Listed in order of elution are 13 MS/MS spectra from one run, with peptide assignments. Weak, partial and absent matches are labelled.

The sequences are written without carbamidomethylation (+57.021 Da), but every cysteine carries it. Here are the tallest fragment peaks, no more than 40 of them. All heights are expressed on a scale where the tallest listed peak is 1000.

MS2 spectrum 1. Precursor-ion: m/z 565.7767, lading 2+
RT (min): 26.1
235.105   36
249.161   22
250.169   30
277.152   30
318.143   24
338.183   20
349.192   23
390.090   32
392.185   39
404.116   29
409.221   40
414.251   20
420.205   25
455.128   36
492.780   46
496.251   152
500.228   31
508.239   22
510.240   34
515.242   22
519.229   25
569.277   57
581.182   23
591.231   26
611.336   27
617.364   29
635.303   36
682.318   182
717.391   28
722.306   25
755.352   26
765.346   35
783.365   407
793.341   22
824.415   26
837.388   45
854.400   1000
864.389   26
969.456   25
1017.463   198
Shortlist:
1. LYATDASAYR	almost certain, 99%
Modified residues: none; Calculated mass: 1129.5404 Da; Precursor mass error: -1.4 ppm; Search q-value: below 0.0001
Marked peaks:
235.105   36 n/a
249.161   22 a2
250.169   30 n/a
277.152   30 b2
318.143   24 n/a
338.183   20 y2
349.192   23 n/a
390.090   32 n/a
392.185   39 y7++
404.116   29 n/a
409.221   40 y3
414.251   20 n/a
420.205   25 n/a
455.128   36 n/a
492.780   46 n/a
496.251   152 y4
500.228   31 y9-H2O++
508.239   22 n/a
510.240   34 n/a
515.242   22 n/a
519.229   25 n/a
569.277   57 n/a
581.182   23 n/a
591.231   26 n/a
611.336   27 n/a
617.364   29 n/a
635.303   36 b6
682.318   182 y6
717.391   28 n/a
722.306   25 n/a
755.352   26 n/a
765.346   35 y7-H2O
783.365   407 y7
793.341   22 n/a
824.415   26 n/a
837.388   45 n/a
854.400   1000 y8
864.389   26 n/a
969.456   25 n/a
1017.463   198 y9

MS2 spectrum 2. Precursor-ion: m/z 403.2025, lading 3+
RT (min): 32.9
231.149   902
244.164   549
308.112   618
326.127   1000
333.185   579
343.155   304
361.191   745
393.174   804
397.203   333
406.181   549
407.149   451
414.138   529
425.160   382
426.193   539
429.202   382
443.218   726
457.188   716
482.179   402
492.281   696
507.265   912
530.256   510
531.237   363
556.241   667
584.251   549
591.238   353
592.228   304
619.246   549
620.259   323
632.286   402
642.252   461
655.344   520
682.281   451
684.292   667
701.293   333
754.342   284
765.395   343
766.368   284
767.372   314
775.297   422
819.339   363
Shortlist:
1. VGMHQYTFPK	highly likely, 90%
Modified residues: none; Calculated mass: 1206.5856 Da; Precursor mass error: +0.1 ppm; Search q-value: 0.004
Marked peaks:
231.149   902 n/a
244.164   549 y2
308.112   618 n/a
326.127   1000 n/a
333.185   579 n/a
343.155   304 n/a
361.191   745 n/a
393.174   804 n/a
397.203   333 precursor-H2O+++
406.181   549 n/a
407.149   451 n/a
414.138   529 n/a
425.160   382 n/a
426.193   539 n/a
429.202   382 n/a
443.218   726 n/a
457.188   716 n/a
482.179   402 n/a
492.281   696 y4
507.265   912 n/a
530.256   510 n/a
531.237   363 b9++
556.241   667 n/a
584.251   549 n/a
591.238   353 n/a
592.228   304 n/a
619.246   549 n/a
620.259   323 n/a
632.286   402 n/a
642.252   461 n/a
655.344   520 y5
682.281   451 n/a
684.292   667 n/a
701.293   333 n/a
754.342   284 n/a
765.395   343 y6-H2O
766.368   284 y6-NH3
767.372   314 n/a
775.297   422 n/a
819.339   363 n/a

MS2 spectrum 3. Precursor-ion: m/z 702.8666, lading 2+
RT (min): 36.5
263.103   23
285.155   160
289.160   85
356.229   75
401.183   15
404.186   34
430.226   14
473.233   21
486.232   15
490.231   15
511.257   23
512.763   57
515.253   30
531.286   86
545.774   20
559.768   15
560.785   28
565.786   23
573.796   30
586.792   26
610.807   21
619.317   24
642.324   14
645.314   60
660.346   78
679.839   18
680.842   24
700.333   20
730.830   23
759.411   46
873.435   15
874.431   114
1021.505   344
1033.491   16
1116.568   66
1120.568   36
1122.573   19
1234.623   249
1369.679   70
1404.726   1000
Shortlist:
1. K(+42.01)NSKNTISNSNR	about even, 45%
2. (+42.01)-KNSKNTISNSNR	about even, 45%
Marked peaks, assuming the first:
263.103   23 n/a
285.155   160 b2
289.160   85 y2
356.229   75 n/a
401.183   15 n/a
404.186   34 n/a
430.226   14 n/a
473.233   21 n/a
486.232   15 n/a
490.231   15 y4
511.257   23 n/a
512.763   57 n/a
515.253   30 n/a
531.286   86 n/a
545.774   20 n/a
559.768   15 n/a
560.785   28 y10++
565.786   23 n/a
573.796   30 n/a
586.792   26 n/a
610.807   21 n/a
619.317   24 n/a
642.324   14 n/a
645.314   60 n/a
660.346   78 n/a
679.839   18 n/a
680.842   24 n/a
700.333   20 n/a
730.830   23 n/a
759.411   46 n/a
873.435   15 n/a
874.431   114 n/a
1021.505   344 n/a
1033.491   16 n/a
1116.568   66 b10
1120.568   36 y10
1122.573   19 n/a
1234.623   249 y11
1369.679   70 n/a
1404.726   1000 n/a

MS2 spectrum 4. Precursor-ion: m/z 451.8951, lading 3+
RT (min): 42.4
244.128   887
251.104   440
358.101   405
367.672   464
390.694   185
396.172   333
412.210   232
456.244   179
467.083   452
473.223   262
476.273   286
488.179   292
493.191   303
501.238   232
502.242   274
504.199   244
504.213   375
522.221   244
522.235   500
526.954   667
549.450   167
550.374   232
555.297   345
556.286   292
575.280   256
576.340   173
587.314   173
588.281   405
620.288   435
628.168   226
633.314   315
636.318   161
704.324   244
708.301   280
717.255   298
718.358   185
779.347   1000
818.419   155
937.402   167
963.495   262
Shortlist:
1. AWKDYDVELSK	highly likely, 90%
Modified residues: none; Calculated mass: 1352.6612 Da; Precursor mass error: +1.7 ppm; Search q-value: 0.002
Marked peaks:
244.128   887 n/a
251.104   440 n/a
358.101   405 n/a
367.672   464 n/a
390.694   185 n/a
396.172   333 n/a
412.210   232 n/a
456.244   179 n/a
467.083   452 n/a
473.223   262 n/a
476.273   286 y4
488.179   292 n/a
493.191   303 n/a
501.238   232 b4
502.242   274 n/a
504.199   244 n/a
504.213   375 n/a
522.221   244 n/a
522.235   500 n/a
526.954   667 n/a
549.450   167 n/a
550.374   232 n/a
555.297   345 n/a
556.286   292 n/a
575.280   256 n/a
576.340   173 n/a
587.314   173 n/a
588.281   405 n/a
620.288   435 n/a
628.168   226 n/a
633.314   315 y10-NH3++
636.318   161 n/a
704.324   244 n/a
708.301   280 n/a
717.255   298 n/a
718.358   185 n/a
779.347   1000 b6
818.419   155 n/a
937.402   167 n/a
963.495   262 n/a

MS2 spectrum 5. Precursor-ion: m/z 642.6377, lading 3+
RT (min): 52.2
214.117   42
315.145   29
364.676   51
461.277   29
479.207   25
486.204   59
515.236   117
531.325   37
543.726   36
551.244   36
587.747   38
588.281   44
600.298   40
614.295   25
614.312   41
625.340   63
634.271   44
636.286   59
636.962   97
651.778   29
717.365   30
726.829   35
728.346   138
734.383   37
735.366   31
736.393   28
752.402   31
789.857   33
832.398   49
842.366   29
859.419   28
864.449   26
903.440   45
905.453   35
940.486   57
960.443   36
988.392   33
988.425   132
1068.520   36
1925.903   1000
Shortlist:
1. GRWDVNMEWQYEGKK	almost certain, 99%
Modified residues: none; Calculated mass: 1924.8890 Da; Precursor mass error: +1.2 ppm; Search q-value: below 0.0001
Marked peaks:
214.117   42 n/a
315.145   29 n/a
364.676   51 b6++
461.277   29 y4
479.207   25 n/a
486.204   59 b8-NH3++
515.236   117 b4
531.325   37 n/a
543.726   36 n/a
551.244   36 n/a
587.747   38 b9++
588.281   44 n/a
600.298   40 n/a
614.295   25 n/a
614.312   41 b5
625.340   63 n/a
634.271   44 n/a
636.286   59 n/a
636.962   97 precursor-NH3+++
651.778   29 b10++
717.365   30 n/a
726.829   35 n/a
728.346   138 b6
734.383   37 y6-H2O
735.366   31 y6-NH3
736.393   28 n/a
752.402   31 y6
789.857   33 n/a
832.398   49 n/a
842.366   29 b7-NH3
859.419   28 n/a
864.449   26 n/a
903.440   45 n/a
905.453   35 n/a
940.486   57 n/a
960.443   36 n/a
988.392   33 n/a
988.425   132 b8
1068.520   36 n/a
1925.903   1000 precursor

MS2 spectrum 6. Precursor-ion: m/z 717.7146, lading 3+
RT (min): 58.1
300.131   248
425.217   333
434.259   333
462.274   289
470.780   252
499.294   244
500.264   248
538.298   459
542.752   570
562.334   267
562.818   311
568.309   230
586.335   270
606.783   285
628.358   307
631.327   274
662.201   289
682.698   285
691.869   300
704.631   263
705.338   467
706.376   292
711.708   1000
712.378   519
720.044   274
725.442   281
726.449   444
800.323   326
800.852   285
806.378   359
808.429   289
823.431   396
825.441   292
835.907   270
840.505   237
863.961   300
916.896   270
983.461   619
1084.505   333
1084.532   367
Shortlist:
1. KVTIVGAGNVGATCADVISYR	highly likely, 90%
Modified residues: only the fixed ones; Calculated mass: 2150.1154 Da; Precursor mass error: +3.1 ppm; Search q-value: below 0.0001
Marked peaks:
300.131   248 int. GAGN
425.217   333 y3
434.259   333 n/a
462.274   289 n/a
470.780   252 n/a
499.294   244 n/a
500.264   248 n/a
538.298   459 y4
542.752   570 y9++
562.334   267 n/a
562.818   311 n/a
568.309   230 n/a
586.335   270 n/a
606.783   285 y11++
628.358   307 n/a
631.327   274 n/a
662.201   289 n/a
682.698   285 n/a
691.869   300 b15-NH3++
704.631   263 n/a
705.338   467 n/a
706.376   292 n/a
711.708   1000 precursor-H2O+++
712.378   519 n/a
720.044   274 n/a
725.442   281 n/a
726.449   444 b8
800.323   326 n/a
800.852   285 n/a
806.378   359 n/a
808.429   289 n/a
823.431   396 y7
825.441   292 n/a
835.907   270 n/a
840.505   237 b9
863.961   300 b18++
916.896   270 n/a
983.461   619 y8
1084.505   333 y9
1084.532   367 n/a

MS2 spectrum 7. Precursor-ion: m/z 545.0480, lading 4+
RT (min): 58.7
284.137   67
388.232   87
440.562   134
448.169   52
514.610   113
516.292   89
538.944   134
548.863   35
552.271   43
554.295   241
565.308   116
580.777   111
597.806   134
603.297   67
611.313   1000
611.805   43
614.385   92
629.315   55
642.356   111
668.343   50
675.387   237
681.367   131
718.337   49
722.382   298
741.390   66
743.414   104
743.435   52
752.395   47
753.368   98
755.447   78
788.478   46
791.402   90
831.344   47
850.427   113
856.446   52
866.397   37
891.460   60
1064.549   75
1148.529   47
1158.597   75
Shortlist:
1. KLGQVVEHESNPAILGMINK	about even, 60%
Marked peaks:
284.137   67 n/a
388.232   87 n/a
440.562   134 n/a
448.169   52 n/a
514.610   113 n/a
516.292   89 n/a
538.944   134 n/a
548.863   35 n/a
552.271   43 n/a
554.295   241 b10++
565.308   116 n/a
580.777   111 n/a
597.806   134 n/a
603.297   67 n/a
611.313   1000 b11++
611.805   43 n/a
614.385   92 n/a
629.315   55 n/a
642.356   111 n/a
668.343   50 n/a
675.387   237 y6
681.367   131 n/a
718.337   49 n/a
722.382   298 n/a
741.390   66 n/a
743.414   104 n/a
743.435   52 n/a
752.395   47 n/a
753.368   98 n/a
755.447   78 n/a
788.478   46 y7
791.402   90 n/a
831.344   47 n/a
850.427   113 n/a
856.446   52 n/a
866.397   37 n/a
891.460   60 n/a
1064.549   75 n/a
1148.529   47 n/a
1158.597   75 n/a

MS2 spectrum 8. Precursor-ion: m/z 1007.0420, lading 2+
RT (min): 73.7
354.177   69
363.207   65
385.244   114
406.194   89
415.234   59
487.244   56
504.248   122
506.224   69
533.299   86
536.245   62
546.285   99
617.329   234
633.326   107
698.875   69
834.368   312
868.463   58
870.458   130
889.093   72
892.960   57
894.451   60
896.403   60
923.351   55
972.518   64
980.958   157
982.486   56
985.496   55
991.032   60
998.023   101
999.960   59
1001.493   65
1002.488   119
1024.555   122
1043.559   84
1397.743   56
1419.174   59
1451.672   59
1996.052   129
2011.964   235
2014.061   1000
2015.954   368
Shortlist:
1. IISAMTPTNLTPNIIEER	about even, 60%
Marked peaks:
354.177   69 n/a
363.207   65 n/a
385.244   114 b4
406.194   89 n/a
415.234   59 n/a
487.244   56 n/a
504.248   122 n/a
506.224   69 n/a
533.299   86 n/a
536.245   62 n/a
546.285   99 y4
617.329   234 b6
633.326   107 n/a
698.875   69 y12++
834.368   312 n/a
868.463   58 n/a
870.458   130 y7
889.093   72 n/a
892.960   57 n/a
894.451   60 n/a
896.403   60 n/a
923.351   55 n/a
972.518   64 n/a
980.958   157 n/a
982.486   56 n/a
985.496   55 n/a
991.032   60 n/a
998.023   101 precursor-H2O++
999.960   59 n/a
1001.493   65 n/a
1002.488   119 n/a
1024.555   122 b10-H2O
1043.559   84 n/a
1397.743   56 n/a
1419.174   59 n/a
1451.672   59 n/a
1996.052   129 n/a
2011.964   235 n/a
2014.061   1000 n/a
2015.954   368 n/a

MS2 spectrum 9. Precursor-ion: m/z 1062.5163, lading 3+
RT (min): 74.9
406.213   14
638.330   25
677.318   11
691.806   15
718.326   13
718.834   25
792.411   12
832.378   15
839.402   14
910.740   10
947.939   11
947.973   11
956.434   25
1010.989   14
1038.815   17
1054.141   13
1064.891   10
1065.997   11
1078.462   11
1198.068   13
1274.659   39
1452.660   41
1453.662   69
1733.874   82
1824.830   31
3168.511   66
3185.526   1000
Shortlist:
1. TTNKTDGNLGYDTAPQFSPTGNLSWLQMK	highly likely, 90%
Modified residues: none; Calculated mass: 3184.5135 Da; Precursor mass error: +4.2 ppm; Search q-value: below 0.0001
Marked peaks:
406.213   14 y3
638.330   25 n/a
677.318   11 n/a
691.806   15 n/a
718.326   13 b7
718.834   25 n/a
792.411   12 y6
832.378   15 b8
839.402   14 b16++
910.740   10 n/a
947.939   11 b18-NH3++
947.973   11 n/a
956.434   25 b18++
1010.989   14 y18++
1038.815   17 n/a
1054.141   13 n/a
1064.891   10 n/a
1065.997   11 n/a
1078.462   11 n/a
1198.068   13 n/a
1274.659   39 y11
1452.660   41 b14
1453.662   69 b14 13C
1733.874   82 y15
1824.830   31 b17
3168.511   66 n/a
3185.526   1000 precursor

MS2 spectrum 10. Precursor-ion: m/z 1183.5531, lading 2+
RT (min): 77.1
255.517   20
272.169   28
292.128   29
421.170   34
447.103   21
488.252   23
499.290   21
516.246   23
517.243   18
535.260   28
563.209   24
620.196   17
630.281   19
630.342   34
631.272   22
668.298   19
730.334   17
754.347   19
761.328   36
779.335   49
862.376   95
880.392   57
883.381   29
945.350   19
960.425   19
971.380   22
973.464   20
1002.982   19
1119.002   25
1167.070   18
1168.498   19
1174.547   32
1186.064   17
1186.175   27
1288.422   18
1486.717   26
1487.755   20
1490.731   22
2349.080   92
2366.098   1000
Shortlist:
1. EQYLNMTPNEEEFLENLPR	highly likely, 90%
Modified residues: none; Calculated mass: 2365.0896 Da; Precursor mass error: +0.9 ppm; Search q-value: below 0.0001
Marked peaks:
255.517   20 n/a
272.169   28 y2
292.128   29 n/a
421.170   34 b3
447.103   21 n/a
488.252   23 n/a
499.290   21 y4
516.246   23 b4-H2O
517.243   18 n/a
535.260   28 n/a
563.209   24 n/a
620.196   17 n/a
630.281   19 b5-H2O
630.342   34 n/a
631.272   22 b5-NH3
668.298   19 n/a
730.334   17 n/a
754.347   19 n/a
761.328   36 b6-H2O
779.335   49 b6
862.376   95 b7-H2O
880.392   57 b7
883.381   29 n/a
945.350   19 n/a
960.425   19 n/a
971.380   22 n/a
973.464   20 y16++
1002.982   19 n/a
1119.002   25 n/a
1167.070   18 n/a
1168.498   19 n/a
1174.547   32 precursor-H2O++
1186.064   17 n/a
1186.175   27 n/a
1288.422   18 n/a
1486.717   26 y12
1487.755   20 n/a
1490.731   22 n/a
2349.080   92 n/a
2366.098   1000 n/a

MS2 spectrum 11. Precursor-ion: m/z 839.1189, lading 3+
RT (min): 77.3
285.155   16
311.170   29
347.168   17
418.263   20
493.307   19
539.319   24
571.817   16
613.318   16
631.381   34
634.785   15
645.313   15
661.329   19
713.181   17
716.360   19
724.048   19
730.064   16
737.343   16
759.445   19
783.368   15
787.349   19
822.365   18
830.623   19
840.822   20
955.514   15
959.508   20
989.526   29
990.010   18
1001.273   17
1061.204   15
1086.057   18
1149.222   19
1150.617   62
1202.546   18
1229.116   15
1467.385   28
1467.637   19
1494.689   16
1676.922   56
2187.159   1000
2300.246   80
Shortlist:
1. NTIPIIDNYEELDLLQGEIKGK	highly likely, 90%
Modified residues: none; Calculated mass: 2514.3217 Da; Precursor mass error: +5.2 ppm; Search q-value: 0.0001
Marked peaks:
285.155   16 n/a
311.170   29 b3-H2O
347.168   17 n/a
418.263   20 n/a
493.307   19 y9++
539.319   24 b5
571.817   16 n/a
613.318   16 n/a
631.381   34 y6
634.785   15 n/a
645.313   15 n/a
661.329   19 n/a
713.181   17 n/a
716.360   19 int. PIIDNY
724.048   19 n/a
730.064   16 n/a
737.343   16 n/a
759.445   19 y7
783.368   15 n/a
787.349   19 n/a
822.365   18 n/a
830.623   19 n/a
840.822   20 n/a
955.514   15 n/a
959.508   20 n/a
989.526   29 n/a
990.010   18 n/a
1001.273   17 n/a
1061.204   15 n/a
1086.057   18 n/a
1149.222   19 n/a
1150.617   62 y20++
1202.546   18 n/a
1229.116   15 n/a
1467.385   28 n/a
1467.637   19 n/a
1494.689   16 n/a
1676.922   56 n/a
2187.159   1000 y19
2300.246   80 y20

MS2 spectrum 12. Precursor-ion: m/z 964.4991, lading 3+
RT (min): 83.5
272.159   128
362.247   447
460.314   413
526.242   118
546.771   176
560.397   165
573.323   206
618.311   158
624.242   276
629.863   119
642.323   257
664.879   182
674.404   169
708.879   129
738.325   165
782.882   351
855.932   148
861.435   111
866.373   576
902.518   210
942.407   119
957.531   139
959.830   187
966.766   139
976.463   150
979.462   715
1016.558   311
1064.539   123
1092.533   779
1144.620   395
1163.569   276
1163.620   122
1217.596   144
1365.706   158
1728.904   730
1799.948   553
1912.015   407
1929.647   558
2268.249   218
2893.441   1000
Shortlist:
1. SGMANYLEIIAAQNSALQNDLDVVTIK	highly likely, 90%
Modified residues: none; Calculated mass: 2890.4746 Da; Precursor mass error: +0.3 ppm; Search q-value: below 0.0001
Marked peaks:
272.159   128 int. SAL
362.247   447 n/a
460.314   413 y4
526.242   118 n/a
546.771   176 n/a
560.397   165 n/a
573.323   206 n/a
618.311   158 n/a
624.242   276 b6
629.863   119 n/a
642.323   257 n/a
664.879   182 y12++
674.404   169 y6
708.879   129 n/a
738.325   165 n/a
782.882   351 n/a
855.932   148 n/a
861.435   111 n/a
866.373   576 b8
902.518   210 y8
942.407   119 n/a
957.531   139 n/a
959.830   187 n/a
966.766   139 n/a
976.463   150 n/a
979.462   715 b9
1016.558   311 y9
1064.539   123 a10
1092.533   779 b10
1144.620   395 y10
1163.569   276 b11
1163.620   122 n/a
1217.596   144 b12-NH3
1365.706   158 y25-NH3++
1728.904   730 y16
1799.948   553 y17
1912.015   407 n/a
1929.647   558 n/a
2268.249   218 y21
2893.441   1000 n/a

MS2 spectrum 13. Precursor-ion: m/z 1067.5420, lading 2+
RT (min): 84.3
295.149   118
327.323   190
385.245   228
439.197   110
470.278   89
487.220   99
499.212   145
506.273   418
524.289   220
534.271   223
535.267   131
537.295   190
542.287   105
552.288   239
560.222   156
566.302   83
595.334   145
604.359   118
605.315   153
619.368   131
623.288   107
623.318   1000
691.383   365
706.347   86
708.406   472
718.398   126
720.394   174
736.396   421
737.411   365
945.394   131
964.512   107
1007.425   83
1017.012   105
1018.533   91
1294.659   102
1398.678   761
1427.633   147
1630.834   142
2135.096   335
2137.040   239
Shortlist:
1. SFFGIAIPFGNSNYIPFSR	highly likely, 90%
Modified residues: none; Calculated mass: 2133.0684 Da; Precursor mass error: +0.5 ppm; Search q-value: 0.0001
Marked peaks:
295.149   118 n/a
327.323   190 n/a
385.245   228 n/a
439.197   110 b4
470.278   89 n/a
487.220   99 n/a
499.212   145 n/a
506.273   418 y4
524.289   220 a5
534.271   223 b5-H2O
535.267   131 n/a
537.295   190 n/a
542.287   105 n/a
552.288   239 b5
560.222   156 n/a
566.302   83 n/a
595.334   145 n/a
604.359   118 n/a
605.315   153 b6-H2O
619.368   131 n/a
623.288   107 n/a
623.318   1000 b6
691.383   365 n/a
706.347   86 n/a
708.406   472 a7
718.398   126 b7-H2O
720.394   174 n/a
736.396   421 b7
737.411   365 n/a
945.394   131 n/a
964.512   107 n/a
1007.425   83 n/a
1017.012   105 n/a
1018.533   91 n/a
1294.659   102 n/a
1398.678   761 y12
1427.633   147 n/a
1630.834   142 n/a
2135.096   335 n/a
2137.040   239 n/a

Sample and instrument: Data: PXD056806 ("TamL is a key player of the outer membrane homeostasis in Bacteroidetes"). Organism: Flavobacterium johnsoniae. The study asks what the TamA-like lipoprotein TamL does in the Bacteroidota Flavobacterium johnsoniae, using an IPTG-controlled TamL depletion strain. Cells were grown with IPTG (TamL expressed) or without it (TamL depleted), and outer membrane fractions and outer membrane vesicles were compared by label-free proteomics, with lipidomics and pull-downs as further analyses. Sample details: medium: CYE medium. The protease here was trypsin. MS used: timsTOF Pro.